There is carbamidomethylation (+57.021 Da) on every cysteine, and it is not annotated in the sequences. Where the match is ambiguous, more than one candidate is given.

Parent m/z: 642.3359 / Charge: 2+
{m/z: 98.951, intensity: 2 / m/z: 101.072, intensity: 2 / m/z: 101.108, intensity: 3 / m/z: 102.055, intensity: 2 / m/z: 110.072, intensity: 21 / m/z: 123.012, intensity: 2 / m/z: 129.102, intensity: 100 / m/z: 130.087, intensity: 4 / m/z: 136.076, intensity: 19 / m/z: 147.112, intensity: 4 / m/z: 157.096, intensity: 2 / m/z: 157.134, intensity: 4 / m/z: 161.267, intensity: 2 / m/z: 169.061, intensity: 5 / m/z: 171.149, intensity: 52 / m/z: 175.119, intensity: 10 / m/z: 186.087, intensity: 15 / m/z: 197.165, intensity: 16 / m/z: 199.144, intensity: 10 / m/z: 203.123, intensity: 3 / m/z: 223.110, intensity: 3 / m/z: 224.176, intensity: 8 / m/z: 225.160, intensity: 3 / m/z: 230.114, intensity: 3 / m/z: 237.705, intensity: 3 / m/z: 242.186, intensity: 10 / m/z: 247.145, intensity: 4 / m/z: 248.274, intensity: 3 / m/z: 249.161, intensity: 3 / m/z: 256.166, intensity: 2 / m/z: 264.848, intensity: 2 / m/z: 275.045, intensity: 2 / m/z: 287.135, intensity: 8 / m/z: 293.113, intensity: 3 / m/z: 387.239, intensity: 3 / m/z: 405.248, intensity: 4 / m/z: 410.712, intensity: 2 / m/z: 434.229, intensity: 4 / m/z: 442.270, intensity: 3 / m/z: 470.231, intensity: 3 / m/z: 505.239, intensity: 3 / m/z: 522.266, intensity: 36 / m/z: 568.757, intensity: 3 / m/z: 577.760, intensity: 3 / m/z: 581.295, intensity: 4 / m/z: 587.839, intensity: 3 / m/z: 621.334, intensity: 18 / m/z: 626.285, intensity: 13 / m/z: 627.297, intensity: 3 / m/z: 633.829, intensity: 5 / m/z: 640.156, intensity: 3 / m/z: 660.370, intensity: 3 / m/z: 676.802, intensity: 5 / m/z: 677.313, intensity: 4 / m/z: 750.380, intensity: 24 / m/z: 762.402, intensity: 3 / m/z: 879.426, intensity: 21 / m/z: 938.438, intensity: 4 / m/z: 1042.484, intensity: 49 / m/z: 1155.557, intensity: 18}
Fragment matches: 175.12 is y1+ +R | 522.27 is y4+ +PSY | 621.33 is y5+ +V | 750.38 is y6+ +E | 879.43 is y7+ +E | 1042.48 is y8+ +Y | 1155.56 is y9+ +L | 242.19 is b2+ +KL | 405.25 is b3+ +Y | 762.40 is b6+ +EEV | 505.24 is y4-NH3+ | 224.18 is b2-H2O+ | 225.16 is b2-NH3+ | 387.24 is b3-H2O+ | 101.11 is a1+ | 633.83 is p-NH3++ | 293.11 is internal YE | 102.06 is imm E | 136.08 is imm Y
Top candidate: KLYEEVPSYR [0.99]
Modifications: none
Chemical formula: C59H90N14O18
Observed mass: 1282.657 Da

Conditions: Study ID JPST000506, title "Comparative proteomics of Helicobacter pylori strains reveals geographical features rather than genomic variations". Experimental condition: organism: Helicobacter pylori. Protein cleavage by trypsin.